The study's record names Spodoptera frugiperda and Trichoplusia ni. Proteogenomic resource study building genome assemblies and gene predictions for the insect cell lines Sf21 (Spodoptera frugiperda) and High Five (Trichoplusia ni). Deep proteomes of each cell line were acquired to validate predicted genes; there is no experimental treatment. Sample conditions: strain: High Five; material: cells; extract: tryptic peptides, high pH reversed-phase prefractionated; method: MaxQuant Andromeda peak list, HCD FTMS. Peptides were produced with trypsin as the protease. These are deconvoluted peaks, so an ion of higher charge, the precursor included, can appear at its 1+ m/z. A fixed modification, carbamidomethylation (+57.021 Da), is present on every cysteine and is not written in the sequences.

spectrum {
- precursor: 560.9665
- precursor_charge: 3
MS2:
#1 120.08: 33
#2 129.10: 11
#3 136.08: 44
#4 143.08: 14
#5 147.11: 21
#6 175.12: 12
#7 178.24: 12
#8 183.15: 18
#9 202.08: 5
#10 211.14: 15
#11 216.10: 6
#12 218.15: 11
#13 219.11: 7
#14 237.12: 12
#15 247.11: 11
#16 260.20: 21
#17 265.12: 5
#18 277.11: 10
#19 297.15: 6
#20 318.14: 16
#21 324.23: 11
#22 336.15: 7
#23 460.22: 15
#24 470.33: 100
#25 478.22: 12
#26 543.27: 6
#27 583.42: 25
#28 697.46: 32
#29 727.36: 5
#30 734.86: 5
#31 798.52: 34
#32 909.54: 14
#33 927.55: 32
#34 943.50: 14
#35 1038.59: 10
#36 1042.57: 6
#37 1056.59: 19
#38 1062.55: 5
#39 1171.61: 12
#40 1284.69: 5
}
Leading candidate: AAYTAFEETNLPILK (prob. 99%)
Chemical formula: C78H121N17O24 | Precursor mass error: +0.4 ppm | Intensity explained: 83% | Cleavages seen: 10 of 14 | Protein match: Coiled-coil domain-containing protein 124 isoform X1 (LOC113496669, A0A7E5VU16) | Location: 167-181 | Measured neutral mass: 1679.878 Da
Labelled peaks: y1 (147.11), y2 (260.20), y4 (470.33), y5 (583.42), y6 (697.46), y7 (798.52), y8 (927.55), y9 (1056.59), b2 (143.08), b5 (478.22), y1-H2O (129.10), y8-H2O (909.54), y9-H2O (1038.59), b5-H2O (460.22), int(LP-CO) (183.15), int(LP) (211.14), int(TN) (216.10), int(AF) (219.11), int(YT-CO) (237.12), int(YT-H2O) (247.11), int(YT) (265.12), int(AYT-H2O) (318.14), int(LPI) (324.23), int(AYT) (336.15), Imm-F (120.08), Imm-Y (136.08)